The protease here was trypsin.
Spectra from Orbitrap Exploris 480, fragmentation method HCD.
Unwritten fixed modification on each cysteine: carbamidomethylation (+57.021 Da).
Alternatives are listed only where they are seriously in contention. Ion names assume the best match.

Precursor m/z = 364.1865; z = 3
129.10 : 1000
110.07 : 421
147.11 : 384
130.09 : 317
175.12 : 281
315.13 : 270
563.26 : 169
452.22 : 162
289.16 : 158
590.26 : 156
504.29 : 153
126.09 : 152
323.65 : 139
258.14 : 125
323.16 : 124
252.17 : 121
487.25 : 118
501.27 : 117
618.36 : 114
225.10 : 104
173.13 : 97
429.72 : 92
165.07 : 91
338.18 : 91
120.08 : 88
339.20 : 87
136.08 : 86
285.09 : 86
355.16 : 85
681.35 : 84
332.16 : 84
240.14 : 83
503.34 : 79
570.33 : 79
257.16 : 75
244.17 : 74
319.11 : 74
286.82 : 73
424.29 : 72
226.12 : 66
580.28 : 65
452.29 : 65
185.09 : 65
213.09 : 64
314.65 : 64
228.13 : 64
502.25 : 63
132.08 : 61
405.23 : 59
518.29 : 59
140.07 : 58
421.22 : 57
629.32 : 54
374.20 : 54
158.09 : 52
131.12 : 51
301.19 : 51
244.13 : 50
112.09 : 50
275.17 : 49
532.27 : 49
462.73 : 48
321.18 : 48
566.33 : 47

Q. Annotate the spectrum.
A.
y1 +K	147.11
y4^2 +SLR	252.17
y5 +D	618.36
y6^2 +E	374.20
y1-H2O	129.10
y1-NH3	130.09
b2-H2O	225.10
R-NH3 immonium	112.09

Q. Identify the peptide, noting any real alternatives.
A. NQTEDSLRK
ID confidence: 85%

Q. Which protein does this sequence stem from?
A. Sarcolemmal membrane-associated protein (Slmap, Q3URD3), residues 230 to 238.